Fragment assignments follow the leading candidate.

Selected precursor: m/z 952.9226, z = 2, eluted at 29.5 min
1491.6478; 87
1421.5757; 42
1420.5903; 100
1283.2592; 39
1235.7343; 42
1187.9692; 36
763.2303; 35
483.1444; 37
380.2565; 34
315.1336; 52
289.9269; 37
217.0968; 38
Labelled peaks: y13 1420.5903; y14 1491.6478; b4 315.1336
Interpretation: GGEAVANGDDVSSWEGAQR - 60%

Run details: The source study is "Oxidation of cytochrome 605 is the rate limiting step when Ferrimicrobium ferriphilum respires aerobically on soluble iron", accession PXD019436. The sample was taken from Ferrimicrobium acidiphilum DSM 19497. Sample details: strain: DSM 19497; material: cells. Digested with trypsin. Instrument and fragmentation method: Orbitrap Fusion, HCD.